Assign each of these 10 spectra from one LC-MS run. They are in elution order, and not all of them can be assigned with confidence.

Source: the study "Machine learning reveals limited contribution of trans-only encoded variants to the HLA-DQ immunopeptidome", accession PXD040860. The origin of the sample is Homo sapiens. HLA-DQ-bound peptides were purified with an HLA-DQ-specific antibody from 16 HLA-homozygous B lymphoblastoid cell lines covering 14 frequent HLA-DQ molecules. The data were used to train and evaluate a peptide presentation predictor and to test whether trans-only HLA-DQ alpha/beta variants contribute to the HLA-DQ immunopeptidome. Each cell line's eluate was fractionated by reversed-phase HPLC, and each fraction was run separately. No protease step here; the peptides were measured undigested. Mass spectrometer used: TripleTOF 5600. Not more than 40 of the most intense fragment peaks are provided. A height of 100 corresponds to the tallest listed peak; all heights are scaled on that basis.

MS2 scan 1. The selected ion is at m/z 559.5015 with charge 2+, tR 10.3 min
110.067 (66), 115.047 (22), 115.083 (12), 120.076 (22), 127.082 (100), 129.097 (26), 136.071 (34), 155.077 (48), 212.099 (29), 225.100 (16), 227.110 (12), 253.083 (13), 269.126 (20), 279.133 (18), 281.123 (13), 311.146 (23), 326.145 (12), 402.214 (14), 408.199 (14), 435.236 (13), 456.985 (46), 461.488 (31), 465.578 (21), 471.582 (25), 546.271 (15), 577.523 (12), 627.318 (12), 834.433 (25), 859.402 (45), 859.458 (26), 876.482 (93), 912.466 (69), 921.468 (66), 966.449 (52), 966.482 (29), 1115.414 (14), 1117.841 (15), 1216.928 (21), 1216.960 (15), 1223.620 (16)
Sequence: no peptide assigned

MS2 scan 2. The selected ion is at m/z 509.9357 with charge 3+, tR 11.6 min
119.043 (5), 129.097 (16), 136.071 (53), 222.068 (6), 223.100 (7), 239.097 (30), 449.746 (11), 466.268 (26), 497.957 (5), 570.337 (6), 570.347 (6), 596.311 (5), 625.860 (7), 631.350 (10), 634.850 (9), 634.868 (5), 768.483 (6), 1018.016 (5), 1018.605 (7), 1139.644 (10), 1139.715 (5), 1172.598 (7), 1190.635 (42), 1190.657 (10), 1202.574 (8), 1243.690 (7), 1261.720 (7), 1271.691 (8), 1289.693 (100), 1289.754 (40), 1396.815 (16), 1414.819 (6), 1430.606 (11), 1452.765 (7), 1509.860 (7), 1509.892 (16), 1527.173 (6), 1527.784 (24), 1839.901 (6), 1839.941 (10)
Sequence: LRKIQESYGDVYG (confidence 80%) or something unlisted (confidence 20%)
Explained peaks:
768.483: b6+
1018.605: b8+
1190.635: b10+
1289.693: b11+
1452.765: b12+
1172.598: b10-H2O+
1271.691: b11-H2O+
1261.720: a11+
1527.784: precursor+

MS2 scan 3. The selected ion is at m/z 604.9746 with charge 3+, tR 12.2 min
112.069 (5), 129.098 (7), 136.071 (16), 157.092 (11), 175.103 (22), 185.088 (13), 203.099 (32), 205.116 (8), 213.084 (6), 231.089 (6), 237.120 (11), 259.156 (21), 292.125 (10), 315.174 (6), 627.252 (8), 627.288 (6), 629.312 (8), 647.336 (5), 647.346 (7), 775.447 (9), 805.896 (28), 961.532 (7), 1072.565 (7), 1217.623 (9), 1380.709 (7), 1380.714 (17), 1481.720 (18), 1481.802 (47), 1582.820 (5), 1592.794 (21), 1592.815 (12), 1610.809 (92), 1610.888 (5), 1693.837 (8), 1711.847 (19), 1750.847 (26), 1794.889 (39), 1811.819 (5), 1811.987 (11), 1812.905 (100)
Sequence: TTETTSHSTLIFTSSIS (confidence 55%) or something unlisted (confidence 45%)
Explained peaks:
1380.709: y13+
1481.720: y14+
1610.809: y15+
805.896: y15++
1711.847: y16+
203.099: b2+
1592.794: y15-H2O+
1693.837: y16-H2O+
185.088: b2-H2O+
175.103: a2+
1812.905: precursor+

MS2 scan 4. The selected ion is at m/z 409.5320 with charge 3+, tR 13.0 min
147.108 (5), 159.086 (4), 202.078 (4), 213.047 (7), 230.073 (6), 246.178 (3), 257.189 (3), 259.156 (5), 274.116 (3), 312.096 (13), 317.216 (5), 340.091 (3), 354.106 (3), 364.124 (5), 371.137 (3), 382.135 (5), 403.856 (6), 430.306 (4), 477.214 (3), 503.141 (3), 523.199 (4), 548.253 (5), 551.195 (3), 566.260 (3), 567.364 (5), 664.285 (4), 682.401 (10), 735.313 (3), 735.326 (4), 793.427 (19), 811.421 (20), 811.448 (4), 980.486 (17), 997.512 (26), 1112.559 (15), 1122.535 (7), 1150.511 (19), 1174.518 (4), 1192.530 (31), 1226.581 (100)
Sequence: NDWEDHLAVK (confidence 99%)
Modified residues: none
Bond coverage: 9 of 9
Explained peaks:
147.108: y1+
246.178: y2+
317.216: y3+
430.306: y4+
567.364: y5+
682.401: y6+
811.421: y7+
997.512: y8+
1112.559: y9+
230.073: b2+
793.427: y7-H2O+
980.486: y8-NH3+
548.253: y9-NH3++
213.047: b2-NH3+
202.078: a2+
403.856: precursor-NH3+++
1226.581: precursor+
364.124: internal EDH-H2O
382.135: internal EDH

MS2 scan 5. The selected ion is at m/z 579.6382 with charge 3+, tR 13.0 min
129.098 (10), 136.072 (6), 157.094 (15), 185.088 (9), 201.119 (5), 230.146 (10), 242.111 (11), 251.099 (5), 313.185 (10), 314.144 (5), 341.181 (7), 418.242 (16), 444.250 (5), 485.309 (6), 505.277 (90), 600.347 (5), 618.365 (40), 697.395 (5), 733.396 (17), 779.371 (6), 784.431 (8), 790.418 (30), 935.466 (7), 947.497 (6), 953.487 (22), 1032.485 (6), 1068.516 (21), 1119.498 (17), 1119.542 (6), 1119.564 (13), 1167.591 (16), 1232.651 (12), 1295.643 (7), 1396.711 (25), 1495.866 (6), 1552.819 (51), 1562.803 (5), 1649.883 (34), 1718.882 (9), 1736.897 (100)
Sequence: SPGVTKVDYGDISSRVG (confidence 99%)
Modified residues: none
Bond coverage: 14 of 16
Explained peaks:
418.242: y4+
505.277: y5+
618.365: y6+
733.396: y7+
790.418: y8+
953.487: y9+
1068.516: y10+
1167.591: y11+
1295.643: y12+
1396.711: y13+
1552.819: y15+
1649.883: y16+
185.088: b2+
242.111: b3+
341.181: b4+
784.431: b8+
947.497: b9+
1119.542: b11+
1232.651: b12+
1562.803: b15+
201.119: y4-NH3++
600.347: y6-H2O+
935.466: y9-H2O+
157.094: a2+
1736.897: precursor+
444.250: internal TKVD

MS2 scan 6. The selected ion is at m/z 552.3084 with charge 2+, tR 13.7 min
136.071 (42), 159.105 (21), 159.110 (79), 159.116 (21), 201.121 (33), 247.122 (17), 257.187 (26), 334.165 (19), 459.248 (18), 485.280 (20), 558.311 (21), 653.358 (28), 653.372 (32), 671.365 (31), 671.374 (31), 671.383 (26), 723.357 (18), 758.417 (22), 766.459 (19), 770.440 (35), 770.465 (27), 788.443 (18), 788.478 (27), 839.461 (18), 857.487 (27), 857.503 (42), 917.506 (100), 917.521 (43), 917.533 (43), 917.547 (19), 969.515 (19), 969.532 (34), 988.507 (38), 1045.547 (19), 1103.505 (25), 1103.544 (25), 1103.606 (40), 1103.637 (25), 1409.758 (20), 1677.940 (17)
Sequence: SVENKIVSLD (confidence 95%)
Modified residues: none
Bond coverage: 5 of 9
Explained peaks:
247.122: y2+
334.165: y3+
788.443: y7+
917.506: y8+
459.248: y8++
671.374: b6+
770.440: b7+
857.487: b8+
653.358: b6-H2O+
839.461: b8-H2O+
159.110: a2+
1103.606: precursor+
485.280: internal ENKI

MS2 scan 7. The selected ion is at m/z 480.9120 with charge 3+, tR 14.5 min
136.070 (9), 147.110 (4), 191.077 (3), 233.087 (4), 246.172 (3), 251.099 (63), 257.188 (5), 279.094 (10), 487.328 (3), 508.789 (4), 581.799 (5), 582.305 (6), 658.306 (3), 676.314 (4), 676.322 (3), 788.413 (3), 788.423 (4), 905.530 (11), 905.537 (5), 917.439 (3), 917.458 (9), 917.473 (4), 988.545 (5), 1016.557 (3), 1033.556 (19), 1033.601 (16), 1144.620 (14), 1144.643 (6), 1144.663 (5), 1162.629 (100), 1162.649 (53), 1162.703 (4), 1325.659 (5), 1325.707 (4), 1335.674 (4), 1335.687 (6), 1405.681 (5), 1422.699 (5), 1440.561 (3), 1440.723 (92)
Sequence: DYEQFRDLQVK (confidence 95%)
Modified residues: none
Bond coverage: 7 of 10
Explained peaks:
147.110: y1+
246.172: y2+
487.328: y4+
905.530: y7+
1033.601: y8+
1162.629: y9+
581.799: y9++
1325.707: y10+
279.094: b2+
1016.557: y8-NH3+
508.789: y8-NH3++
1144.620: y9-H2O+
251.099: a2+
1440.723: precursor+
582.305: y9++ isotope

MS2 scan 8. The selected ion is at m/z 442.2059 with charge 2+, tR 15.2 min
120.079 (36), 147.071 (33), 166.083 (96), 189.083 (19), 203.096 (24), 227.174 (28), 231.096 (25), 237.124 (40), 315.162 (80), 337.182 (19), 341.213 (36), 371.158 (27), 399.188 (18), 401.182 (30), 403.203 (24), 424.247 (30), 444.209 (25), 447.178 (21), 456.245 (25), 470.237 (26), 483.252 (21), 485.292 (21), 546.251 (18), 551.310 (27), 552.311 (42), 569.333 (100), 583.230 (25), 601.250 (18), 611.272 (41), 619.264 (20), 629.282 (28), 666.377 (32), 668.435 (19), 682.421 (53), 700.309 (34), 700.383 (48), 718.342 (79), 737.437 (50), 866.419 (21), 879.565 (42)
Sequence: TESEVTAF (confidence 95%)
Modified residues: none
Bond coverage: 5 of 7
Explained peaks:
166.083: y1+
237.124: y2+
231.096: b2+
447.178: b4+
546.251: b5+
718.342: b7+
629.282: b6-H2O+
700.309: b7-H2O+
203.096: a2+
120.079: imm(F)

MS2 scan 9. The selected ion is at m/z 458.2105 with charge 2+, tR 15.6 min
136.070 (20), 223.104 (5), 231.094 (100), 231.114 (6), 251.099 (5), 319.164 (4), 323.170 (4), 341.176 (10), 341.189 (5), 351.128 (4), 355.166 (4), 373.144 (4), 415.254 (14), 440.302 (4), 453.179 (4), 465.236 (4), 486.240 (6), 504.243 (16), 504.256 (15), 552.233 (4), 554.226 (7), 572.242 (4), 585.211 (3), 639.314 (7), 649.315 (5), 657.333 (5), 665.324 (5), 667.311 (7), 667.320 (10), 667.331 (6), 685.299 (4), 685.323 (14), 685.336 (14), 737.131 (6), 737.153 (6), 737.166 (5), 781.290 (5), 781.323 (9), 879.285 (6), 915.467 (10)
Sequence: YSITGYPD (confidence 85%) or something unlisted (confidence 15%)
Modified residues: none
Bond coverage: 4 of 7
Explained peaks:
231.094: y2+
552.233: y5+
665.324: y6+
251.099: b2+
465.236: b4+
685.323: b6+
504.243: b5-H2O+
667.311: b6-H2O+
223.104: a2+
657.333: a6+

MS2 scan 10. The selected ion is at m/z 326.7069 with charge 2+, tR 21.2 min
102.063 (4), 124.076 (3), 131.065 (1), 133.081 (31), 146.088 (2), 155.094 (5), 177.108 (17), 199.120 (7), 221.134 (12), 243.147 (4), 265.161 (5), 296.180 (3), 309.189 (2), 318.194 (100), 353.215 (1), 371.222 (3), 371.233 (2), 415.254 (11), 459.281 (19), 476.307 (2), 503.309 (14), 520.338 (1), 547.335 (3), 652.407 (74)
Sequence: no reliable match